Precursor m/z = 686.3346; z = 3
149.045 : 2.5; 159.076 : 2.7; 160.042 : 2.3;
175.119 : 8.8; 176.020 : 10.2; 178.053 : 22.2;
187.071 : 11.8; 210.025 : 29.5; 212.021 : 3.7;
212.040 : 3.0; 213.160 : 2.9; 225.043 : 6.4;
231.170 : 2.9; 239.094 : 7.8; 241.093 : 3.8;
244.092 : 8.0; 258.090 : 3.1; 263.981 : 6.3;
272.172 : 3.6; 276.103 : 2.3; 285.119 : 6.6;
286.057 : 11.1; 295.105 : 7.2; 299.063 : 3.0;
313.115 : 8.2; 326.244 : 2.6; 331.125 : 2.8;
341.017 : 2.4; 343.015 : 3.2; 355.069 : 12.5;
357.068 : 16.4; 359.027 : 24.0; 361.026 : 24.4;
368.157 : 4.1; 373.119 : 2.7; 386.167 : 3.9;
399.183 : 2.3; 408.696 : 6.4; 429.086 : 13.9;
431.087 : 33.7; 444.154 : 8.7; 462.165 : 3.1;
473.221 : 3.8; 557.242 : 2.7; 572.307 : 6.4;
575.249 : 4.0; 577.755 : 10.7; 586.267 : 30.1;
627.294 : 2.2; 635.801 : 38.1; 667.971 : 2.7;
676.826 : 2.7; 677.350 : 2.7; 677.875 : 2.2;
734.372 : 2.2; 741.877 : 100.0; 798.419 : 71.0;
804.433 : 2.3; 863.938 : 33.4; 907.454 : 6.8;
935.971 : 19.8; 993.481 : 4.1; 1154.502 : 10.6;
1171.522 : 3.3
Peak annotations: [(159.08, "a2"), (175.12, "y1"), (187.07, "b2"), (213.16, "internal-LV"), (244.09, "b3"), (258.09, "internal-GSM-H2O"), (272.17, "y2"), (276.10, "internal-GSM"), (313.12, "b4-H2O"), (326.24, "internal-LLV"), (331.13, "b4"), (408.70, "y6++"), (444.15, "b5-H2O"), (462.17, "b5"), (473.22, "y7++"), (557.24, "b6-H2O"), (575.25, "b6"), (577.76, "y9-NH3++"), (586.27, "y9++"), (627.29, "y10-NH3++"), (635.80, "y10++"), (676.83, "y11-NH3++"), (741.88, "y12++"), (798.42, "y13++"), (863.94, "y14++"), (907.45, "y15++"), (935.97, "y16++"), (993.48, "y17++"), (1154.50, "y9-NH3"), (1171.52, "y9")]
Peptide candidates:
- ADGSMLLVVPEEC(+57.02)RNNPR	99%
Formula: C84H141N27O29S2; Calculated mass: 2055.9830 Da; Backbone bonds with an ion: 12 of 17; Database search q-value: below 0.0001; Protein's organism: Pseudomonas aeruginosa; Residues the ladder does not order: L7-V8, P10-E11, C13-N16

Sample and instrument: Sample from Pseudomonas aeruginosa PAO1. Conditions of this sample: strain: PAO1; material: cell lysate; medium: iron-starvation medium. Digestion enzyme: trypsin. These spectra were measured on Q Exactive.